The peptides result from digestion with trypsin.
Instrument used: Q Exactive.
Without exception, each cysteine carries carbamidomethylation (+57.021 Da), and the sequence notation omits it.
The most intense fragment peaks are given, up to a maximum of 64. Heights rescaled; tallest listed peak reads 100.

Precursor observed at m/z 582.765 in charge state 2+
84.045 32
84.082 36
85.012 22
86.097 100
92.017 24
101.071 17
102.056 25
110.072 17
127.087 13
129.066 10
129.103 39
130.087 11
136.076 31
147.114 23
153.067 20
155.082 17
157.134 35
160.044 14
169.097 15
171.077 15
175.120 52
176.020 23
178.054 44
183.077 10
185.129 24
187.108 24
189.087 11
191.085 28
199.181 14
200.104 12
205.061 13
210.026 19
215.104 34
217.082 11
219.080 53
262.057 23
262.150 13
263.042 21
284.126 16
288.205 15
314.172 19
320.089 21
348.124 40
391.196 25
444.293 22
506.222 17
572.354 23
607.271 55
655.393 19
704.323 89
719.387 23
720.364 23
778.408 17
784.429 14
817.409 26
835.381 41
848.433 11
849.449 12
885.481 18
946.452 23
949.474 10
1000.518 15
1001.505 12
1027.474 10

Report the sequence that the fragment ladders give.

Neutral mass 1163.515 Da (precursor m/z 582.765, 2+).

The y ions, taken from the C-terminus, build up from water plus a proton (19.018):
y1 175.120: +156.102 = R
y2 262.150: +87.030 = S
y3 391.196: +129.046 = E
y4 506.222: +115.026 = D
y5 607.271: +101.049 = T
y6 704.323: +97.052 = P
y7 817.409: +113.086 = L/I
y8 946.452: +129.043 = E
From the final y ion to the whole peptide (MH+): 218.07 = a gap that could be A + M(+15.99), or M + S

b-ion series, N-terminus onward, starting at 1.007 (a proton):
b2 219.080: +218.073 = a gap that could be A + M(+15.99), or M + S
b3 348.124: +129.044 = E

Sequence with mass gaps: [218.073 Da]ELPTDESR. Mass does not tell L from I, so L stands for either.

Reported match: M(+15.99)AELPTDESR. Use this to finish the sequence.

218.073: M(+15.99)A, 218.073 by calculation
The whole peptide comes to 1163.513 Da, against 1163.515 measured.

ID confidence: almost certain, 99%
Labelled peaks: 175.12 -> y1; 262.15 -> y2; 391.20 -> y3; 506.22 -> y4; 607.27 -> y5; 704.32 -> y6; 817.41 -> y7; 946.45 -> y8; 219.08 -> b2; 348.12 -> b3; 155.08 -> b2-CH4SO; 284.13 -> b3-CH4SO; 191.09 -> a2; 314.17 -> int(AEL); 84.05 -> immonium E-H2O; 86.10 -> immonium L/I; 102.06 -> immonium E